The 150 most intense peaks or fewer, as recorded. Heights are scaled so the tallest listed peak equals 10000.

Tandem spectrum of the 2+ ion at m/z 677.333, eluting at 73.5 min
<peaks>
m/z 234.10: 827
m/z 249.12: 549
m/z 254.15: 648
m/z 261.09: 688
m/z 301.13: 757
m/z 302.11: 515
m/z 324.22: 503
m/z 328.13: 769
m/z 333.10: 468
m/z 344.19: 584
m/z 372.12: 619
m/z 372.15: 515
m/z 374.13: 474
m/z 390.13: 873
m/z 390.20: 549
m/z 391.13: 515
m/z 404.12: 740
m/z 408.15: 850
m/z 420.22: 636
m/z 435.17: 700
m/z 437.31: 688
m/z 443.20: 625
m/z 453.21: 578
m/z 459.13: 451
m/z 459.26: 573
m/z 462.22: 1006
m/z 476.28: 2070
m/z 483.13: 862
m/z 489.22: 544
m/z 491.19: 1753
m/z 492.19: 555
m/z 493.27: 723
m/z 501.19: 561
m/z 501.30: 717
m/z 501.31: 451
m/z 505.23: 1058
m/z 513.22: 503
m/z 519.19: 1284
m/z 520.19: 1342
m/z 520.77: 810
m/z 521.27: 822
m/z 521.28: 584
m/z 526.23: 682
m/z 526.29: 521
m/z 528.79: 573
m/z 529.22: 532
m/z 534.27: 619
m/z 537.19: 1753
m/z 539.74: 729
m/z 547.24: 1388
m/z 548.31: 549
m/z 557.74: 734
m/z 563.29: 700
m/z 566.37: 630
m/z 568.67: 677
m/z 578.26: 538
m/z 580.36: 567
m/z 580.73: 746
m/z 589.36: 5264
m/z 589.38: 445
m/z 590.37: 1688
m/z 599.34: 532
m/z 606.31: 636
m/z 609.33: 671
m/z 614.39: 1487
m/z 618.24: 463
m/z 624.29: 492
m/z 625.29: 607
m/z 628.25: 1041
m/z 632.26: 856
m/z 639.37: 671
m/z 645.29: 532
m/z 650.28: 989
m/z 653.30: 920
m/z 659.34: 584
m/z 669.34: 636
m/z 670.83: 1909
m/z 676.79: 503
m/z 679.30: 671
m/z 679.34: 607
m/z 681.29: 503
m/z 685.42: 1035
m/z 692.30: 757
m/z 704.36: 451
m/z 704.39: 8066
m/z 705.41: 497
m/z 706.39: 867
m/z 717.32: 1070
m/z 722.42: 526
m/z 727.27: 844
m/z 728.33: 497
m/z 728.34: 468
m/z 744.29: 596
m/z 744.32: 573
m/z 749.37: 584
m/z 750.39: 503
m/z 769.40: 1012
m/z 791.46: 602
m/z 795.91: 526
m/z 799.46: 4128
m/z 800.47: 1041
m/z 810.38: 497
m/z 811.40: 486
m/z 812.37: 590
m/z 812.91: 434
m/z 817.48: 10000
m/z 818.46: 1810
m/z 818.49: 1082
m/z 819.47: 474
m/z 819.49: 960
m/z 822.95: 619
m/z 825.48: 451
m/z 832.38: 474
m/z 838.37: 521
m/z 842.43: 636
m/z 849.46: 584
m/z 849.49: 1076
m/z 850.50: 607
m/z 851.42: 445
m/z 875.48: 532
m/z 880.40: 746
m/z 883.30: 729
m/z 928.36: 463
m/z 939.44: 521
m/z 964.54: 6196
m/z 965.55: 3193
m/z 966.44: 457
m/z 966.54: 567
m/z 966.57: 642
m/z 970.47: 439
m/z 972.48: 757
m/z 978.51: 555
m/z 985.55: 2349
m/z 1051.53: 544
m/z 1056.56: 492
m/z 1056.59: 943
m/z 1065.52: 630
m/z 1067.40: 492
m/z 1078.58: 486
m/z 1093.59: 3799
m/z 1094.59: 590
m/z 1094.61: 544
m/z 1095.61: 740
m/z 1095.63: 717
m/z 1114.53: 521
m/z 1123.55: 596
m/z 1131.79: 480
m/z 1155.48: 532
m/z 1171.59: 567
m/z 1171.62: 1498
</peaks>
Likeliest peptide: EMEFLDITSIR, 99%
Molecular formula: C59H96N14O20S; Theoretical neutral mass: 1352.6646 Da; Bond coverage: 6 of 10; From protein: 1-phosphatidylinositol 4,5-bisphosphate phosphodiesterase beta-2 (PLCB2, Q00722); Protein positions: 55-65
Assigned peaks: 476.28: y4 | 589.36: y5 | 704.39: y6 | 817.48: y7 | 964.54: y8 | 1093.59: y9 | 261.09: b2 | 390.13: b3 | 537.19: b4 | 650.28: b5 | 459.26: y4-NH3 | 344.19: y6-NH3 2+ | 799.46: y7-H2O | 372.12: b3-H2O | 519.19: b4-H2O | 632.26: b5-H2O | 390.20: EFL internal | 505.23: EFLD internal | 800.47: y7-H2O iso1 | 818.49: y7 iso1 | 819.49: y7 iso2 | 965.55: y8 iso1 | 1094.59: y9 iso1

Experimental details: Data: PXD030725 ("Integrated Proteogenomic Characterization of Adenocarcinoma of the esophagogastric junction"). Taxonomy: Homo sapiens. Conditions of this sample: material: esophagogastric junction tissue. Digestion enzyme: trypsin. Acquisition instrument: autoflex.